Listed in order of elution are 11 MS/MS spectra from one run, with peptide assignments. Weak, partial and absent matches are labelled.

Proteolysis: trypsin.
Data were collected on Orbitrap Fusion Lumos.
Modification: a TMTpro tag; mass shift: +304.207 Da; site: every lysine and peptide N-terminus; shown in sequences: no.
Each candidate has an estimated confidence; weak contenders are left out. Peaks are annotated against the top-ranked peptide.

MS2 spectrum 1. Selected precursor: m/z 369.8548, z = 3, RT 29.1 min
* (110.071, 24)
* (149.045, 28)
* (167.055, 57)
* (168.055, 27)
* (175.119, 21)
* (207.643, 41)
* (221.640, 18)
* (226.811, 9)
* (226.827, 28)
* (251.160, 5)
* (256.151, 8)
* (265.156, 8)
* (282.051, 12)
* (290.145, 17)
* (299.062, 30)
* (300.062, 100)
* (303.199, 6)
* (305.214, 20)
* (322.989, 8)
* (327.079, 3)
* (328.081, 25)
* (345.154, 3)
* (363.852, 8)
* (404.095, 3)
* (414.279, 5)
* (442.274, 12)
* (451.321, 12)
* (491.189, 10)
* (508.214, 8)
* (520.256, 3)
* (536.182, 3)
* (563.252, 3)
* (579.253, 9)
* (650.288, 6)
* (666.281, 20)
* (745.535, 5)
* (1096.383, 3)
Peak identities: no assignments
Shortlist: no peptide assigned

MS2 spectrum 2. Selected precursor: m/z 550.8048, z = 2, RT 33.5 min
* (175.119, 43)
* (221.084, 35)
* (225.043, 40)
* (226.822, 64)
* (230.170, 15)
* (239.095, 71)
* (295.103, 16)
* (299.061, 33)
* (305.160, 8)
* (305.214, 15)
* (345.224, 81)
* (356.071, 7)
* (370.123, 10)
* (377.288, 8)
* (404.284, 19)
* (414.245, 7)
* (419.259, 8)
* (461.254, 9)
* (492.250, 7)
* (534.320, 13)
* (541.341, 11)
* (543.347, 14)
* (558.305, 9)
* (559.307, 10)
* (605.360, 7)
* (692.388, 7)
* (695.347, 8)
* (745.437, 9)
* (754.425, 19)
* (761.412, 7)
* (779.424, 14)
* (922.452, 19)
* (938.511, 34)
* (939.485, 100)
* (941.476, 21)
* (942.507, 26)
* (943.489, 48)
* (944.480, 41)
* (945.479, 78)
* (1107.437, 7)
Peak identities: y1 +R (175.119), y6 (695.347), b2 +TQ (534.320), b3 +A (605.360), b4 +S (692.388), b5 +S (779.424), y2-NH3 (305.160), b5-H2O (761.412), intact tag (305.214)
Shortlist: {"TQASSFR": "90%"}
Molecular formula: C41[13C]7H78N12[15N]2O15

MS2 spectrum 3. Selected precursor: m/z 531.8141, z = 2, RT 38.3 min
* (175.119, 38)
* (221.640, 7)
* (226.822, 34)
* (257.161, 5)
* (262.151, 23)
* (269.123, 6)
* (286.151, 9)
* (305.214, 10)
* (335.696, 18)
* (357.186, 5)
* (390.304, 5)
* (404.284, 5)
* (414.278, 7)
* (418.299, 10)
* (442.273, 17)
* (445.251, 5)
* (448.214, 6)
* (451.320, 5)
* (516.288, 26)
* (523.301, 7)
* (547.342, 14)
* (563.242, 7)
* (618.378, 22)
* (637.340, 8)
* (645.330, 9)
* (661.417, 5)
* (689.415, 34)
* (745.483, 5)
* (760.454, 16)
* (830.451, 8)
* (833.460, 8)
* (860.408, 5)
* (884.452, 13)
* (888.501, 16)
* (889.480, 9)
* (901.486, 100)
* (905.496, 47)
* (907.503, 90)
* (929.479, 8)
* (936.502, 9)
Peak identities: y1 +R (175.119), y4 +AAQ (445.251), y5 +A (516.288), y6 +E (645.330), b1 +L (418.299), b2 +E (547.342), b3 +A (618.378), b4 +A (689.415), b5 +A (760.454), b6 +Q (888.501), y2-NH3 (286.151), y3-NH3 (357.186), a1 (390.304), a4 (661.417), p-NH3^2 (523.301), intact tag (305.214)
Shortlist: {"LEAAAQR": "95%"}
Molecular formula: C39[13C]7H80N12[15N]2O14

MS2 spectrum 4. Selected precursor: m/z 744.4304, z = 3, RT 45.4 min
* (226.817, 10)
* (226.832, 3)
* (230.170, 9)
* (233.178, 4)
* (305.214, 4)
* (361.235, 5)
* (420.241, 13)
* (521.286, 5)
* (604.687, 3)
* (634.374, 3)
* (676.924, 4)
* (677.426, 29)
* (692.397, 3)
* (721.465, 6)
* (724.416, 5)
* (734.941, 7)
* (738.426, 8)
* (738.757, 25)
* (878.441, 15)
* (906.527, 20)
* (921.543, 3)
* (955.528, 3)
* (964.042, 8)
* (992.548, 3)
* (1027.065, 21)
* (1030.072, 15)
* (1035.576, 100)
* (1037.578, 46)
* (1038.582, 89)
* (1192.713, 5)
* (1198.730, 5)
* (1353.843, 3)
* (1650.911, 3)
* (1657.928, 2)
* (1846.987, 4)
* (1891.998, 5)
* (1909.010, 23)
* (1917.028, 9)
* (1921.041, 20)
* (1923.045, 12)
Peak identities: y3 +NKR (721.465), y3^2 (361.235), y5 +AE (921.543), y6 +K (1353.843), y6^2 (677.426), y7^2 +D (734.941), y10^2 +TLE (906.527), y10^3 (604.687), b1 +D (420.241), b2 +T (521.286), b3 +L (634.374), b5 +ED (878.441), p-H2O^3 (738.426), p-NH3^3 (738.757), intact tag (305.214)
Shortlist: {"DTLEDKAENKR": "99%"}
Molecular formula: C77[13C]21H166N20[15N]6O31

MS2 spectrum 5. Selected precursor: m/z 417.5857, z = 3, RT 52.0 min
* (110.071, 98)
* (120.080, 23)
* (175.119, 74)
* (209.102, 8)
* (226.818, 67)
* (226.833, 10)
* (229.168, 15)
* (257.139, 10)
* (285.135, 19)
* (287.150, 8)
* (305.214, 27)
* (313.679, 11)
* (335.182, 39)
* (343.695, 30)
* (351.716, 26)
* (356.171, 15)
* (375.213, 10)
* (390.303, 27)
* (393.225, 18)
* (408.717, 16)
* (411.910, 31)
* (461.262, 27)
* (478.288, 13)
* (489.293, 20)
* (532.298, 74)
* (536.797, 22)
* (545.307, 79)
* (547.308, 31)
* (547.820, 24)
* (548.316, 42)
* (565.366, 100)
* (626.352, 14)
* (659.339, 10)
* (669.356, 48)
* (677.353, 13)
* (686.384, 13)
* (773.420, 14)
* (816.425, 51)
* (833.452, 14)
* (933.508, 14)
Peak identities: y1 +R (175.119), y3 +FR (478.288), y5 +HA (686.384), y5^2 (343.695), y6 +F (833.452), b2 +LF (565.366), b3^2 +H (351.716), y3-NH3 (461.262), y4-NH3 (532.298), y5-NH3 (669.356), y5-NH3^2 (335.182), y6-NH3 (816.425), y6-NH3^2 (408.717), a1 (390.303), p-NH3^3 (411.910), internal HA (209.102), internal FH-CO (257.139), internal FH (285.135), internal FHA (356.171), internal AFR (375.213), imm(H) (110.071), imm(F) (120.080), intact tag (305.214)
Shortlist: {"LFHAFRR": "80%"}

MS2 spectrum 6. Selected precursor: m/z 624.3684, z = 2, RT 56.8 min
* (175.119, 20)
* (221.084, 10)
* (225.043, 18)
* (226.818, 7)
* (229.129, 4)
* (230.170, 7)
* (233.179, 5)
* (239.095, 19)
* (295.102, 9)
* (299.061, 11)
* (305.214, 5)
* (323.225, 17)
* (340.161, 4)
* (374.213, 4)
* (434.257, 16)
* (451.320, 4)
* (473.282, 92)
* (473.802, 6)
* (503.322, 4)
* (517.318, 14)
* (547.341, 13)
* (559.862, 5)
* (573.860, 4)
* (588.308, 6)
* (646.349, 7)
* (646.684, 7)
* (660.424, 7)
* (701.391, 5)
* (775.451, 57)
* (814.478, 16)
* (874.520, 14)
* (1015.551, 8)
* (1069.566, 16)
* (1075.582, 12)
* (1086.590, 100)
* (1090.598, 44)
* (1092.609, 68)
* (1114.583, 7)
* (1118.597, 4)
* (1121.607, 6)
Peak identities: y1 +R (175.119), y3 +QA (374.213), y4 +V (473.282), y5 +D (588.308), y6 +L (701.391), y7 +I (814.478), b1 +E (434.257), b2 +I (547.341), b3 +L (660.424), b4 +D (775.451), b5 +V (874.520), y2-NH3 (229.129), intact tag (305.214)
Shortlist: {"EILDVQAR": "90%"}
Molecular formula: C48[13C]7H95N13[15N]2O17

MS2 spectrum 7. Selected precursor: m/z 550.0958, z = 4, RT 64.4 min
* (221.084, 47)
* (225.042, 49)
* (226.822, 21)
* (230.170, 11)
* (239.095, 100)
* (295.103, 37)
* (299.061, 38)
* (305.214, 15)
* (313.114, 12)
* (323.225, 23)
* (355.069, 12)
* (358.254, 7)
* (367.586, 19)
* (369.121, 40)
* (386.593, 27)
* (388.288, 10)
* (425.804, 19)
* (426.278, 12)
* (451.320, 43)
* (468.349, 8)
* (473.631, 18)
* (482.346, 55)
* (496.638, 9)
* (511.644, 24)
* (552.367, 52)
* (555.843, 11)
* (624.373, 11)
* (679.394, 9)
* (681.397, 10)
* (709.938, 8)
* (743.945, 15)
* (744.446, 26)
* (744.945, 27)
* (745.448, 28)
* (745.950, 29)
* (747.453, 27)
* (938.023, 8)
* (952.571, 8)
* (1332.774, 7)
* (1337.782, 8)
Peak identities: y1 +K (451.320), y2 +T (552.367), b2^2 +LK (425.804), b3^2 +L (482.346), b4^3 +H (367.586), b5^3 +G (386.593), b7^2 +FN (709.938), b7^3 (473.631), b8^3 +N (511.644), intact tag (305.214)
Shortlist: {"LKLHGFNNLTK": "90%"}
Molecular formula: C83[13C]21H172N20[15N]6O24

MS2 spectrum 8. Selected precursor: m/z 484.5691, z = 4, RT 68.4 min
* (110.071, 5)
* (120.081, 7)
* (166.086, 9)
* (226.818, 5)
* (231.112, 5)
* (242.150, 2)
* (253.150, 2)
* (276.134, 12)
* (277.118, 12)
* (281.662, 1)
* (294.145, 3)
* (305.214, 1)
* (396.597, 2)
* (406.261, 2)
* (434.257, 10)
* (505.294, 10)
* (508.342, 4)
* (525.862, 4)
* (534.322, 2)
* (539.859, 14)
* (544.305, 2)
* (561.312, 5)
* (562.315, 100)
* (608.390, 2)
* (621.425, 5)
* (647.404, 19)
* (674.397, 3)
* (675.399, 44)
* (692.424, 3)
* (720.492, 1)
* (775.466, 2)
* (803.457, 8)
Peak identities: y2 +GK (508.342), y3 +L (621.425), y4 +V (720.492), b4^2 (539.859), b5^2 +H (608.390), imm(H) (110.071), intact tag (305.214)
Shortlist: {"LDKLHVLGK": "80%"}

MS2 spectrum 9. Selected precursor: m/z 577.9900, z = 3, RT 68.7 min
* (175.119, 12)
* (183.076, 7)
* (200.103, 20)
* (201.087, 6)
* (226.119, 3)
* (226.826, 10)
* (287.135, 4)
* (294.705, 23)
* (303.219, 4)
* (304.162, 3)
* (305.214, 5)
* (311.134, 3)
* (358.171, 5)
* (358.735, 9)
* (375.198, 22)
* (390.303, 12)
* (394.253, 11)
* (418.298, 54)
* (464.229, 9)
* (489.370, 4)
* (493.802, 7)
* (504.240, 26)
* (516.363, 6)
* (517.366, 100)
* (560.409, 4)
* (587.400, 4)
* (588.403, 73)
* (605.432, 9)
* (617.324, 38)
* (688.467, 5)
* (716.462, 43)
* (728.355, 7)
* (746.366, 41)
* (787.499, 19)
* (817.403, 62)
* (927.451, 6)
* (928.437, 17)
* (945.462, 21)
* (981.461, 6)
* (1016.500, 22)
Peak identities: y1 +R (175.119), y2 +E (304.162), y3 +A (375.198), y4 +E (504.240), y5 +I (617.324), y6 +E (746.366), y7 +A (817.403), y8 +Q (945.462), y9 +A (1016.500), b1 +I (418.298), b2 +V (517.366), b3 +A (588.403), b4 +Q (716.462), b5 +A (787.499), y2-NH3 (287.135), y3-NH3 (358.171), y6-H2O (728.355), y8-H2O (927.451), y8-NH3 (928.437), y8-H2O^2 (464.229), a1 (390.303), a2 (489.370), a3 (560.409), a4 (688.467), internal AE-H2O (183.076), internal AQ (200.103), internal AE (201.087), intact tag (305.214)
Shortlist: {"IVAQAQAEIEAER": "99%"}
Molecular formula: C68[13C]7H127N19[15N]2O25

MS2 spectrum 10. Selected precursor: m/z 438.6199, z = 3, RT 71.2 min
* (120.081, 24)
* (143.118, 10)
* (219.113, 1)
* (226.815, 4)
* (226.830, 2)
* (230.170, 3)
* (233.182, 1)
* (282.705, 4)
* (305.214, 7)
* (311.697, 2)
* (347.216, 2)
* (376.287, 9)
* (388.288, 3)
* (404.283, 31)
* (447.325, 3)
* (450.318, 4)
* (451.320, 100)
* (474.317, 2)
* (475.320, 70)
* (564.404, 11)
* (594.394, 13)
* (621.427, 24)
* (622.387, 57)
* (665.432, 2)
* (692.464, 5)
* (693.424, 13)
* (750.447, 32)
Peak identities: y1 +K (451.320), y2 +L (564.404), y2^2 (282.705), y3 +G (621.427), y4 +A (692.464), b1 +V (404.283), b2 +A (475.320), b3 +F (622.387), b4 +A (693.424), b5 +G (750.447), a1 (376.287), a2 (447.325), a3 (594.394), a4 (665.432), internal AF (219.113), imm(F) (120.081), intact tag (305.214)
Shortlist: {"VAFAGLK": "99%"}
Molecular formula: C50[13C]14H106N10[15N]4O14

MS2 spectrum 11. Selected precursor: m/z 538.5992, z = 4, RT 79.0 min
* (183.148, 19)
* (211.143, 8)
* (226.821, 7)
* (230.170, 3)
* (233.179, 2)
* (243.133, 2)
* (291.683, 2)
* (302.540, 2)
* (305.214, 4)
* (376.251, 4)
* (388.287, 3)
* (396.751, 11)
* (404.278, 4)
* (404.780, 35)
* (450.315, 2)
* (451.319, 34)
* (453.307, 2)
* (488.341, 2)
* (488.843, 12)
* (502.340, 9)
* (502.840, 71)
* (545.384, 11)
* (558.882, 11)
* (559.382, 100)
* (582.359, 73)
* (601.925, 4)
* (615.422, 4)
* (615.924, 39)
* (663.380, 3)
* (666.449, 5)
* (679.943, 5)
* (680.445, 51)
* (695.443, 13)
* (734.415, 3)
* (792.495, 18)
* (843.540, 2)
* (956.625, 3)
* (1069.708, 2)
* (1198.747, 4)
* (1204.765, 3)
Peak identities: y1 +K (451.319), y2 +M (582.359), y2^2 (291.683), y3 +I (695.443), y4 +P (792.495), y4^2 (396.751), b1 +A (376.251), b2^2 +K (404.780), b3^2 +P (453.307), b4^2 +V (502.840), b5^2 +L (559.382), b6^2 +L (615.924), b7^2 +E (680.445), internal PI-CO (183.148), internal PI (211.143), internal LE (243.133), intact tag (305.214)
Shortlist: {"AKPVLLEPIMK": "99%"}
Molecular formula: C82[13C]21H178N16[15N]6O23S